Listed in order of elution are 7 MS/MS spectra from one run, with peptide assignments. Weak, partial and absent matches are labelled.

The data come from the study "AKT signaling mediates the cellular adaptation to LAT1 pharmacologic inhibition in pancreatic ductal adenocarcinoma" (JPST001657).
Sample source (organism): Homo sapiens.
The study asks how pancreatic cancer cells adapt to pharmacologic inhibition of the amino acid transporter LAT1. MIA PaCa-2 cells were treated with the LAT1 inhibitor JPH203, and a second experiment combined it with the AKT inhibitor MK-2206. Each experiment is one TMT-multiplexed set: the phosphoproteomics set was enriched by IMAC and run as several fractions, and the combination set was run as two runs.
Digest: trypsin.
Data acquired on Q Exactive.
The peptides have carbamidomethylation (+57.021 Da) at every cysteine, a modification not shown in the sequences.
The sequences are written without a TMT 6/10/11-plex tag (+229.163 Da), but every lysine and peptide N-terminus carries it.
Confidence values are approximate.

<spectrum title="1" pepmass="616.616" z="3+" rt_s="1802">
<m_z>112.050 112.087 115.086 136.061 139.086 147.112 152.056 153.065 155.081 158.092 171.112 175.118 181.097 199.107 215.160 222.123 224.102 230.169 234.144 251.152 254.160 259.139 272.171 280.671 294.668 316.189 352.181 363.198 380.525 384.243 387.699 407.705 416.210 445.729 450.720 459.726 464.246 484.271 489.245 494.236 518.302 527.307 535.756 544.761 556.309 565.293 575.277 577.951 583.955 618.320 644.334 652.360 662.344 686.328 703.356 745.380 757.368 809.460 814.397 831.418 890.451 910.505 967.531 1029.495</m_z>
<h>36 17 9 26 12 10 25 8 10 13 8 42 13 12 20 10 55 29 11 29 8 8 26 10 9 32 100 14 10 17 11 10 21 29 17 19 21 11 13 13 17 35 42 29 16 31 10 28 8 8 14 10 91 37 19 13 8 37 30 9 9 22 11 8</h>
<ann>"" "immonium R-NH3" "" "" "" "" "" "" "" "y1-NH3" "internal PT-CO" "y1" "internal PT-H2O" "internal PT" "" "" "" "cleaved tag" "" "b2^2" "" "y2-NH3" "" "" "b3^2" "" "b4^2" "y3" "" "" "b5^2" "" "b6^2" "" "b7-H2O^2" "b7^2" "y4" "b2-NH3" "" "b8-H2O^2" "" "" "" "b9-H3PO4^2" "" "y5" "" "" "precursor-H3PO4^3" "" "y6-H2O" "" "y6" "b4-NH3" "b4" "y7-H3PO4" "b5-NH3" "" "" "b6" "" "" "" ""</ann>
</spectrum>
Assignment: RDSDAGSST[Phospho]PTTSTR, probability 0.75; else RDSDAGSS[Phospho]TPTTSTR, probability 0.20; else RDSDAGS[Phospho]STPTTSTR, probability 0.05
The doubt is over which residue is modified.

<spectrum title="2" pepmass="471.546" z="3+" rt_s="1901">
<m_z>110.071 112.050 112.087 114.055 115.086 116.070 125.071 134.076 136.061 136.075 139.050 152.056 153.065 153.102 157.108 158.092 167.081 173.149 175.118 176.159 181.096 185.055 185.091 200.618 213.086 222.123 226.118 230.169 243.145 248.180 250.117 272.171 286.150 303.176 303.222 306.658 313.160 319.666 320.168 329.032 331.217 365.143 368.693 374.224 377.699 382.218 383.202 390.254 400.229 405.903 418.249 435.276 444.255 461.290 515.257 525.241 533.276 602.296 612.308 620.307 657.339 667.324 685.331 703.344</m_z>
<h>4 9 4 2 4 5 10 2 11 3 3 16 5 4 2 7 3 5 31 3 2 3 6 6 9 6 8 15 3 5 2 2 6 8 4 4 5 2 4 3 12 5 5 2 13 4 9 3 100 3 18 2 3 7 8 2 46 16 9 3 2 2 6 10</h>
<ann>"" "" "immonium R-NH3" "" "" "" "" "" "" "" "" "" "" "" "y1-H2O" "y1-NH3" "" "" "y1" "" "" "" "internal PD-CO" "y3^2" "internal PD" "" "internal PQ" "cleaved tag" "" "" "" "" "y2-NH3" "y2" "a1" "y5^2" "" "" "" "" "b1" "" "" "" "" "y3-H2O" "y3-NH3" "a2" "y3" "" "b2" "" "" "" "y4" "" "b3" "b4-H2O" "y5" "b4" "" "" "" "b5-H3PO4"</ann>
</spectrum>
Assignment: TSDST[Phospho]PDPQR, probability 0.95; else TSDS[Phospho]TPDPQR, probability 0.05
The doubt is over which residue is modified.
PTMs: phosphorylation on T5
Molecular formula: C51[13C]4H91N15[15N]O25P
Bond coverage: 9 of 9
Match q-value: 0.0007

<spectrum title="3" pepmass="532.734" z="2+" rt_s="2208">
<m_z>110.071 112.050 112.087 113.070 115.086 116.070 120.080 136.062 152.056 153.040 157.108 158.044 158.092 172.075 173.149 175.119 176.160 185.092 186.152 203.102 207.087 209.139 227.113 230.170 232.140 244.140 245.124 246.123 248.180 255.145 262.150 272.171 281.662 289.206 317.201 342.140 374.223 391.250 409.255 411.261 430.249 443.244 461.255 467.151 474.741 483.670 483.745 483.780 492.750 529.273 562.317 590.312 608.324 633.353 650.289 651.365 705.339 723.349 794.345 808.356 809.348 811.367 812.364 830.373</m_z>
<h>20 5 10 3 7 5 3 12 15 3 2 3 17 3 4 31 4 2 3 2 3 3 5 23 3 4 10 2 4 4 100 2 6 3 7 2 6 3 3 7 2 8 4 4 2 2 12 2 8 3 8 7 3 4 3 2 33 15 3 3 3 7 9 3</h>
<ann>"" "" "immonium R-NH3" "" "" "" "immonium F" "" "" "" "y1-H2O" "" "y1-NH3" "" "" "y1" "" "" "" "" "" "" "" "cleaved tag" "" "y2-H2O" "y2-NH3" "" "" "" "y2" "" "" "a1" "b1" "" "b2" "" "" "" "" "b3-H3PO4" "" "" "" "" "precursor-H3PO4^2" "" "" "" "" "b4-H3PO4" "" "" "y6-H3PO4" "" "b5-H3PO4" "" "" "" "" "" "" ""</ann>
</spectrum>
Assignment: SGS[Phospho]FDSR, probability 0.95
PTMs: phosphorylation on S3
Molecular formula: C38[13C]4H67N11[15N]O18P
Bond coverage: 4 of 6

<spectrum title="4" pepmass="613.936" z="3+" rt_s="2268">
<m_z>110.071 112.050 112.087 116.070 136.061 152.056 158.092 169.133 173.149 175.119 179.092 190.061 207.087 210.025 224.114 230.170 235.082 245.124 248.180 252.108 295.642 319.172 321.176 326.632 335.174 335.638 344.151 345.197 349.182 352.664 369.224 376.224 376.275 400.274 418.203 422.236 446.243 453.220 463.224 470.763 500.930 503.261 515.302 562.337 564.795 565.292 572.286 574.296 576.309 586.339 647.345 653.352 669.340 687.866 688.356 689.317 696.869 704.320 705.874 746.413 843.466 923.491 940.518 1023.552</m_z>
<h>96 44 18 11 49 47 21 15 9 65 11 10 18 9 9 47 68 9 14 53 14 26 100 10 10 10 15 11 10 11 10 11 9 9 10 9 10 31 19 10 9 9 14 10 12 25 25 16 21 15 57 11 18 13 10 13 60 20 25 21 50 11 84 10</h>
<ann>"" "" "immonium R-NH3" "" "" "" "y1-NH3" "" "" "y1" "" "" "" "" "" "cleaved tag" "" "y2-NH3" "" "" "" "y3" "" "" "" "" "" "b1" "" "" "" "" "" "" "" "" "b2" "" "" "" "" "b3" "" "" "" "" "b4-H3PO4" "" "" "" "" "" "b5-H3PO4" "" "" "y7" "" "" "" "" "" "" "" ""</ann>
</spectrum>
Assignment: DTGS[Phospho]PPASEGPTDGSR, probability 0.85; else anything else, probability 0.15
PTMs: phosphorylation on S4
Molecular formula: C68[13C]4H116N20[15N]O33P
Bond coverage: 6 of 15
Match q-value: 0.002

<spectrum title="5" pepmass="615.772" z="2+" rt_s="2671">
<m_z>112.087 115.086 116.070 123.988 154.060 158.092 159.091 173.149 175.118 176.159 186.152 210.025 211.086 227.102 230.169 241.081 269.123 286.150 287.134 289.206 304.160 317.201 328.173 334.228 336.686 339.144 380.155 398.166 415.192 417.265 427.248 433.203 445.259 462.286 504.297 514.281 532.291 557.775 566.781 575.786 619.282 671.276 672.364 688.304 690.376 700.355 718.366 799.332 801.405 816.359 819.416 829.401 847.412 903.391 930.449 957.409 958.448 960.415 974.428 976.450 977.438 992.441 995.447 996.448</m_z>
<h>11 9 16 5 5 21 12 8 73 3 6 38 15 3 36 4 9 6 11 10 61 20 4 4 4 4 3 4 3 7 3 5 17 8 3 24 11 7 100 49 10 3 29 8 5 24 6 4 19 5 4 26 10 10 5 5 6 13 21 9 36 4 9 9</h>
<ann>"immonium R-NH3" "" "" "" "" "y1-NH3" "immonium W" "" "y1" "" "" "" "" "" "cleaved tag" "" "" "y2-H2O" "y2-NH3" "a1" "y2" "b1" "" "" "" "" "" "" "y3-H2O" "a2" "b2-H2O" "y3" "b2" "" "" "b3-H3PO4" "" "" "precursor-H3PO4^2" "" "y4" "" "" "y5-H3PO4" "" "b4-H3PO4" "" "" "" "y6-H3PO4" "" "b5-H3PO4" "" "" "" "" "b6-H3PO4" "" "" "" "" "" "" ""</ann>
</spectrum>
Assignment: SQS[Phospho]WEER, probability 0.99
PTMs: phosphorylation on S3
Molecular formula: C46[13C]4H77N13[15N]O20P
Bond coverage: 6 of 6
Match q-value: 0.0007

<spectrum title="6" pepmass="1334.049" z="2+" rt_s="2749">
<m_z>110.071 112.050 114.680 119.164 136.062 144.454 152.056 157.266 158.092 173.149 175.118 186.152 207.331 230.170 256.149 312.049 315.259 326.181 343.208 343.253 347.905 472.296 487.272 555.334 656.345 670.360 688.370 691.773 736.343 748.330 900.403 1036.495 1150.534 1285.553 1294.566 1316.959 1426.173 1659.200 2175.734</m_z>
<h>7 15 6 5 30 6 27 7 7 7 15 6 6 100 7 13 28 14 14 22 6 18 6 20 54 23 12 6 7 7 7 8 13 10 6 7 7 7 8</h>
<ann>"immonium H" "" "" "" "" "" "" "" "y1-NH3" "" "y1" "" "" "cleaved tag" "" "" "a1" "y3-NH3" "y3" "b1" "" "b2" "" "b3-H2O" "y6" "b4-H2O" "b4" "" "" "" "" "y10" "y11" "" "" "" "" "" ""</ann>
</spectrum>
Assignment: IETDEEES[Phospho]CDNAHGDANQPAR, probability 0.65; else IET[Phospho]DEEESCDNAHGDANQPAR, probability 0.20
The doubt is over which residue is modified.

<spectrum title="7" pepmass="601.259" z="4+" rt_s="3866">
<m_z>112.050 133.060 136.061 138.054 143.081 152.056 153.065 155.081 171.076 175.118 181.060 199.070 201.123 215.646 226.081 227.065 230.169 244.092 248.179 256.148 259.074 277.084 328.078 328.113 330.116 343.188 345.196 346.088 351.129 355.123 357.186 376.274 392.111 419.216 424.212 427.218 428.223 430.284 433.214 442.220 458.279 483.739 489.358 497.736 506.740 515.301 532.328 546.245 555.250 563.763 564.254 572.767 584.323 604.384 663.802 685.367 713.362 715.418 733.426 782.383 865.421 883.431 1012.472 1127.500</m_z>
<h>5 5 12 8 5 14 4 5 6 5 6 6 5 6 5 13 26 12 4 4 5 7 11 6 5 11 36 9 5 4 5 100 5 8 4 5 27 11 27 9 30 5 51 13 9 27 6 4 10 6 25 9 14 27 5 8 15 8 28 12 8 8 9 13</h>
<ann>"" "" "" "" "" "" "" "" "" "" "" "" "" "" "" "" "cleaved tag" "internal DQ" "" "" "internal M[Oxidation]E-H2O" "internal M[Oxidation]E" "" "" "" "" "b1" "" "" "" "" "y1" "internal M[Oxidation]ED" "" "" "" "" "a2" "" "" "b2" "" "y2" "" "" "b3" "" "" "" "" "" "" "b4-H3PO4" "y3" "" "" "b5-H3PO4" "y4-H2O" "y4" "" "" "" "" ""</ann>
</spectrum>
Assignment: DIGS[Phospho]ES[Phospho]TEDQAM[Oxidation]EDIK, probability 0.55; else DIGS[Phospho]EST[Phospho]EDQAM[Oxidation]EDIK, probability 0.40
The doubt is over which residue is modified.